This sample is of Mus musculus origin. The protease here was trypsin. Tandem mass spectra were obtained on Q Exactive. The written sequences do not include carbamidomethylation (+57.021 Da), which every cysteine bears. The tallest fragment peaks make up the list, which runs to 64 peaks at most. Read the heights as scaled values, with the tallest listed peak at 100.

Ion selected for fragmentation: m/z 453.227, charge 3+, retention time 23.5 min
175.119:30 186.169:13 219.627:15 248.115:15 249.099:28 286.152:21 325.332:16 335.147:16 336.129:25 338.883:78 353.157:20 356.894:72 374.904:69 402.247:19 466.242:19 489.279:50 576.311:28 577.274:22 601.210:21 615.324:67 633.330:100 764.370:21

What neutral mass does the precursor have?
Multiplying (m/z − 1.00728) by 3 gives a neutral mass of 1356.659 Da.

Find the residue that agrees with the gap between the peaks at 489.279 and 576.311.
The two peaks differ by 87.032; this matches serine (S), residue mass 87.032.

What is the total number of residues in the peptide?
Residues: 12.

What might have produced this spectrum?
1. QHSLQMGSSVQR (99%)

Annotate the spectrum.
175.119  y1
248.115  b2-H2O
249.099  b2-NH3
286.152  y2-NH3
335.147  b3-H2O
336.129  b3-NH3
353.157  b3
402.247  y3
466.242  b4
489.279  y4
576.311  y5
577.274  b5-NH3
615.324  y6-H2O
633.330  y6
764.370  y7

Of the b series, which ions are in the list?
b3 and b4.